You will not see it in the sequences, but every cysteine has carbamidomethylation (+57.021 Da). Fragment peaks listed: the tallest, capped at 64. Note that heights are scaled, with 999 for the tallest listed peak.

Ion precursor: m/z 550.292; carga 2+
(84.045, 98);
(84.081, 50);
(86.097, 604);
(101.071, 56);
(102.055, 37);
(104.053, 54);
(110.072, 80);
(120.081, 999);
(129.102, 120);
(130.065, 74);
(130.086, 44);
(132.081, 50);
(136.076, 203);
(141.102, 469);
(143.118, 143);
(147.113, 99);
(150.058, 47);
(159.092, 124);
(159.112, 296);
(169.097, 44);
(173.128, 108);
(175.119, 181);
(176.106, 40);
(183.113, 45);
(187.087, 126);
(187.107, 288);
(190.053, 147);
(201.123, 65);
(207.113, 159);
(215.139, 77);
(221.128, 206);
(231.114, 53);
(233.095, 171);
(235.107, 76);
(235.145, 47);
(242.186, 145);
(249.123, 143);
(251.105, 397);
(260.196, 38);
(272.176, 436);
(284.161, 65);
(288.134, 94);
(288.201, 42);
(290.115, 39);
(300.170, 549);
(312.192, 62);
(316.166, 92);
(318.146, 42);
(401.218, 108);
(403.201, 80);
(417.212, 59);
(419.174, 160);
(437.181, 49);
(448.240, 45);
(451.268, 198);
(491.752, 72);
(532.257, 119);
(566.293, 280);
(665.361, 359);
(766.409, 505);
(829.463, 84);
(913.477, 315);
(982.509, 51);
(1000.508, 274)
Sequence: VSFTVDYIR (near certain, 99%)
Modified residues: none; Formula: C51H78N12O15; Cleavages seen: 8 of 8; Organism: Psylliodes chrysocephalus; Neutral mass: 1098.569 Da
Explained peaks: 86.097 = immonium L/I, 120.081 = immonium F, 136.076 = immonium Y, 159.112 = a2, 169.097 = b2-H2O, 173.128 = int TV-CO, 175.119 = y1, 183.113 = int TV-H2O, 187.107 = b2, 201.123 = int TV, 207.113 = int SF-CO, 221.128 = int FT-CO, 231.114 = int FT-H2O, 235.107 = int SF, 249.123 = int FT, 288.201 = y2, 316.166 = b3-H2O, 417.212 = b4-H2O, 448.240 = y7-H2O²⁺, 451.268 = y3, 491.752 = y8-H2O²⁺, 566.293 = y4, 665.361 = y5, 766.409 = y6, 913.477 = y7, 1000.508 = y8

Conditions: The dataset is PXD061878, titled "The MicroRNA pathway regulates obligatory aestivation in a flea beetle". The sample was prepared from Psylliodes chrysocephalus. Sample details: material: whole body, adult females (pool of 4). Digested with trypsin. These are HCD spectra acquired on Q Exactive.